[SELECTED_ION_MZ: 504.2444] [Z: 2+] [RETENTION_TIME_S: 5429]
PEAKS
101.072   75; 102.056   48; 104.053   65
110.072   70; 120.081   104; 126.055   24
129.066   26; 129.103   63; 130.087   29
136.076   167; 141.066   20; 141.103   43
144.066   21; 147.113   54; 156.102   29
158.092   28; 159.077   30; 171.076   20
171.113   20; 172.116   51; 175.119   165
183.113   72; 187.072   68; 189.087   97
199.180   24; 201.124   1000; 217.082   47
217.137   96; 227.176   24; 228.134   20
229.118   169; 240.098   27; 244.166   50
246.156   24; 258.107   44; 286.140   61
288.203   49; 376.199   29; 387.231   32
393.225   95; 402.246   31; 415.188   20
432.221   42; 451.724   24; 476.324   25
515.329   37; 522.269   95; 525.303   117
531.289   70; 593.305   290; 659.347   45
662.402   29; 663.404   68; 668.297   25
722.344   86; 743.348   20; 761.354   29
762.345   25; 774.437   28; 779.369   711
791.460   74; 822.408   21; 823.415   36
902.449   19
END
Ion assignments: 175.119 = y1; 246.156 = y2; 393.225 = y3; 522.269 = y4; 593.305 = y5; 722.344 = y6; 779.369 = y7; 229.118 = b2; 286.140 = b3; 415.188 = b4; 158.092 = y1-NH3; 376.199 = y3-NH3; 761.354 = y7-H2O; 201.124 = a2; 159.077 = internal-GE-CO; 171.113 = internal-LG; 187.072 = internal-GE; 240.098 = internal-GEA-H2O; 258.107 = internal-GEA; 102.056 = imm E; 120.081 = imm F
Likeliest peptide: DLGEAEFAR [firm, 99%]
Mods: none | Formula: C43H66N12O16 | Theoretical neutral mass: 1006.4720 Da | Precursor mass error: +2.3 ppm | Matched intensity: 61% | Cleavages seen: 7 of 8 | From protein: Alpha-actinin-2 (ACTN2, P35609) | Protein positions: 788-796 | Order taken from the database: D1-L2

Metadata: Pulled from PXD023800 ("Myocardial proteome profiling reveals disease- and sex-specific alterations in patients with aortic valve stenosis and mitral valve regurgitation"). Taxonomy: Homo sapiens. Left ventricular myocardial biopsies from patients with aortic valve stenosis, mitral valve regurgitation and healthy donor hearts were profiled by label-free proteomics to find disease- and sex-specific protein changes. Individual samples were measured on an Orbitrap Fusion, and a pooled reference peptide mix from all groups was measured on a Q Exactive HF-X. Sample conditions: run type: pooled QC; method: Q Exactive HF-X, label-free data-dependent acquisition, unfractionated. Proteins were cut into peptides with trypsin. The method of fragmentation was HCD.